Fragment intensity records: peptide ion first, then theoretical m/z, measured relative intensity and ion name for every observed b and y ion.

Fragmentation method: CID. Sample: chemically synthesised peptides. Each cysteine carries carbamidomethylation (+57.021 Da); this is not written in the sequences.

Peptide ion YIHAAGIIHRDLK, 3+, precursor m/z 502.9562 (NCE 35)
147.113 [0.01] (y1)
188.116 [0.01] (y3(2+))
243.129 [0.01] (b4(2+))
260.197 [0.26] (y2)
266.166 [0.01] (y4(2+))
277.155 [0.05] (b2)
307.158 [0.01] (b6(2+))
334.696 [0.01] (y5(2+))
363.700 [0.01] (b7(2+))
375.224 [0.01] (y3)
391.238 [0.01] (y6(2+))
414.214 [0.08] (b3)
420.242 [0.01] (b8(2+))
447.780 [0.01] (y7(2+))
476.290 [0.02] (y8(2+))
485.251 [0.04] (b4)
488.772 [0.01] (b9(2+))
511.809 [0.02] (y9(2+))
531.325 [0.01] (y4)
547.327 [0.21] (y10(2+))
556.288 [0.02] (b5)
566.822 [0.01] (b10(2+))
613.309 [0.01] (b6)
615.857 [0.87] (y11(2+))
624.336 [1.00] (b11(2+))
668.384 [0.02] (y5)
672.399 [0.03] (y12(2+))
680.878 [0.04] (b12(2+))
726.393 [0.02] (b7)
781.468 [0.01] (y6)
839.477 [0.01] (b8)
894.552 [0.01] (y7)
951.573 [0.01] (y8)
976.536 [0.01] (b9)
1022.611 [0.01] (y9)
1093.648 [0.01] (y10)

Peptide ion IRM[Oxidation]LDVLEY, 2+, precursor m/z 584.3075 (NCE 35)
182.081 [0.09] (y1)
270.192 [0.01] (b2)
311.124 [0.09] (y2)
323.173 [0.01] (b5(2+))
372.707 [0.02] (b6(2+))
417.228 [0.01] (b3)
424.208 [0.08] (y3)
429.249 [0.06] (b7(2+))
493.771 [1.00] (b8(2+))
523.276 [0.03] (y4)
527.766 [0.01] (y8(2+))
530.312 [0.04] (b4)
638.303 [0.01] (y5)
645.339 [0.07] (b5)
744.407 [0.26] (b6)
751.387 [0.01] (y6)
857.491 [0.48] (b7)
898.423 [0.01] (y7)
986.534 [0.39] (b8)
1054.524 [0.01] (y8)

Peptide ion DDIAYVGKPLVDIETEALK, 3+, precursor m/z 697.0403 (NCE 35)
231.061 [0.01] (b2)
260.197 [0.02] (y2)
281.166 [0.01] (y5(2+))
331.234 [0.02] (y3)
344.145 [0.13] (b3)
402.229 [0.02] (y7(2+))
415.182 [0.15] (b4)
459.743 [0.03] (y8(2+))
460.277 [0.06] (y4)
480.245 [0.01] (b9(2+))
509.277 [0.04] (y9(2+))
536.787 [0.02] (b10(2+))
561.324 [0.14] (y5)
565.819 [0.01] (y10(2+))
578.246 [0.27] (b5)
586.322 [0.07] (b11(2+))
614.345 [0.20] (y11(2+))
643.835 [0.12] (b12(2+))
677.314 [0.38] (b6)
678.393 [0.31] (y12(2+))
690.367 [0.14] (y6)
706.903 [0.27] (y13(2+))
734.336 [0.06] (b7)
756.438 [0.50] (y14(2+))
764.898 [0.09] (b14(2+))
803.451 [0.09] (y7)
815.422 [0.09] (b15(2+))
837.969 [1.00] (y15(2+))
862.430 [0.07] (b8)
873.488 [0.88] (y16(2+))
879.943 [0.04] (b16(2+))
915.462 [0.09] (b17(2+))
918.478 [0.24] (y8)
959.483 [0.01] (b9)
972.004 [0.16] (b18(2+))
987.543 [0.01] (y18(2+))
1017.546 [0.06] (y9)
1072.567 [0.05] (b10)
1130.630 [0.01] (y10)
1171.636 [0.05] (b11)
1227.683 [0.06] (y11)
1286.663 [0.05] (b12)
1355.778 [0.01] (y12)
1399.747 [0.01] (b13)
1511.868 [0.01] (y14)
1528.789 [0.01] (b14)
1758.880 [0.01] (b16)

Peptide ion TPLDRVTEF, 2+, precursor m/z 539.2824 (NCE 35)
166.086 [0.14] (y1)
199.108 [0.07] (b2)
292.164 [0.01] (b5(2+))
295.129 [0.06] (y2)
312.192 [0.08] (b3)
326.177 [0.02] (y5(2+))
341.698 [0.03] (b6(2+))
383.690 [0.02] (y6(2+))
392.222 [0.07] (b7(2+))
396.177 [0.07] (y3)
427.219 [0.06] (b4)
440.232 [0.11] (y7(2+))
456.743 [0.85] (b8(2+))
488.759 [1.00] (y8(2+))
495.245 [0.04] (y4)
583.320 [0.09] (b5)
651.346 [0.08] (y5)
682.388 [0.28] (b6)
766.373 [0.29] (y6)
783.436 [0.37] (b7)
879.457 [0.38] (y7)
912.479 [0.37] (b8)
976.510 [0.05] (y8)

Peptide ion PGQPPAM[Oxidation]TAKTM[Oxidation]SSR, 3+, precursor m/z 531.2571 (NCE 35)
155.081 [0.01] (b2)
175.095 [0.01] (y3(2+))
175.119 [0.01] (y1)
262.151 [0.01] (y2)
283.140 [0.16] (b3)
299.137 [0.01] (y5(2+))
349.183 [0.01] (y3)
363.184 [0.01] (y6(2+))
380.193 [0.01] (b4)
398.703 [0.01] (y7(2+))
449.227 [0.01] (y8(2+))
477.246 [0.01] (b5)
496.218 [0.01] (y4)
498.253 [0.01] (b10(2+))
522.744 [0.01] (y9(2+))
548.283 [0.01] (b6)
558.263 [0.01] (y10(2+))
597.266 [0.02] (y5)
606.789 [0.07] (y11(2+))
622.294 [0.01] (b12(2+))
655.316 [1.00] (y12(2+))
665.810 [0.01] (b13(2+))
695.318 [0.01] (b7)
709.326 [0.01] (b14(2+))
719.345 [0.02] (y13(2+))
725.361 [0.01] (y6)
747.856 [0.10] (y14(2+))
796.366 [0.01] (b8)
796.398 [0.01] (y7)
867.403 [0.01] (b9)
897.446 [0.01] (y8)
995.498 [0.01] (b10)
1044.481 [0.01] (y9)
1115.518 [0.01] (y10)
1212.571 [0.01] (y11)
1309.624 [0.01] (y12)

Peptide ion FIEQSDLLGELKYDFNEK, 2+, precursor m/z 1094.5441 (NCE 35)
390.198 [0.06] (y3)
390.202 [0.06] (b3)
518.261 [0.04] (b4)
537.267 [0.30] (y4)
593.293 [0.01] (y9(2+))
605.293 [0.02] (b5)
652.294 [0.16] (y5)
678.346 [0.01] (y11(2+))
687.369 [0.05] (b12(2+))
720.320 [0.11] (b6)
734.888 [0.03] (y12(2+))
768.901 [0.02] (b13(2+))
792.401 [0.02] (y13(2+))
815.357 [0.51] (y6)
826.414 [0.01] (b14(2+))
833.404 [0.12] (b7)
835.917 [0.09] (y14(2+))
899.947 [0.22] (y15(2+))
899.949 [0.22] (b15(2+))
943.452 [0.33] (y7)
946.488 [0.20] (b8)
956.970 [0.05] (b16(2+))
964.468 [0.42] (y16(2+))
1003.509 [0.06] (b9)
1021.010 [0.08] (y17(2+))
1021.491 [0.07] (b17(2+))
1056.536 [0.35] (y8)
1132.552 [0.14] (b10)
1185.579 [0.16] (y9)
1242.600 [1.00] (y10)
1245.636 [0.11] (b11)
1355.684 [0.40] (y11)
1373.731 [0.05] (b12)
1468.768 [0.37] (y12)
1536.794 [0.15] (b13)
1583.795 [0.12] (y13)
1651.821 [0.42] (b14)
1670.827 [0.13] (y14)
1798.886 [0.09] (y15)
1798.890 [0.09] (b15)
1912.933 [0.05] (b16)
1927.928 [0.03] (y16)

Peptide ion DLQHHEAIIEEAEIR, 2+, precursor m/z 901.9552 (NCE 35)
288.203 [0.13] (y2)
357.177 [0.02] (b3)
417.246 [0.03] (y3)
430.230 [0.01] (y7(2+))
472.733 [0.01] (b8(2+))
488.283 [0.15] (y4)
494.236 [0.22] (b4)
522.290 [0.01] (y9(2+))
529.275 [0.01] (b9(2+))
617.325 [0.20] (y5)
631.295 [0.25] (b5)
655.341 [0.24] (y11(2+))
658.318 [0.02] (b11(2+))
693.836 [0.03] (b12(2+))
723.870 [0.52] (y12(2+))
746.368 [0.31] (y6)
758.357 [0.05] (b13(2+))
760.337 [0.37] (b6)
787.900 [0.06] (y13(2+))
831.374 [0.25] (b7)
844.442 [0.86] (y14(2+))
859.452 [0.51] (y7)
944.458 [0.32] (b8)
972.536 [0.31] (y8)
1043.573 [0.74] (y9)
1057.542 [0.20] (b9)
1172.616 [0.90] (y10)
1186.585 [0.13] (b10)
1309.675 [1.00] (y11)
1315.628 [0.12] (b11)
1386.665 [0.04] (b12)
1446.734 [0.15] (y12)
1515.707 [0.18] (b13)
1574.792 [0.01] (y13)
1628.792 [0.05] (b14)

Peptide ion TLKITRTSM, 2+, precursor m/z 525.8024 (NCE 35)
150.058 [0.01] (y1)
215.139 [0.04] (b2)
228.663 [0.01] (b4(2+))
237.090 [0.01] (y2)
279.186 [0.01] (b5(2+))
298.147 [0.01] (y5(2+))
338.138 [0.01] (y3)
343.234 [0.05] (b3)
357.237 [0.02] (b6(2+))
407.761 [0.03] (b7(2+))
418.737 [1.00] (y7(2+))
451.277 [0.12] (b8(2+))
456.318 [0.20] (b4)
475.279 [0.07] (y8(2+))
494.239 [0.13] (y4)
557.366 [0.02] (b5)
595.287 [0.46] (y5)
708.371 [0.60] (y6)
713.467 [0.02] (b6)
814.515 [0.01] (b7)
836.466 [0.26] (y7)
901.547 [0.02] (b8)
949.550 [0.01] (y8)

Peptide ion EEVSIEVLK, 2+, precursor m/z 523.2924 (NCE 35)
147.113 [0.01] (y1)
259.092 [0.04] (b2)
260.197 [0.08] (y2)
301.200 [0.01] (y5(2+))
344.716 [0.01] (y6(2+))
358.161 [0.02] (b3)
359.265 [0.08] (y3)
394.250 [0.19] (y7(2+))
445.193 [0.01] (b4)
488.308 [1.00] (y4)
558.277 [0.01] (b5)
601.392 [0.23] (y5)
688.424 [0.59] (y6)
786.388 [0.01] (b7)
787.492 [0.12] (y7)
899.472 [0.01] (b8)
916.535 [0.01] (y8)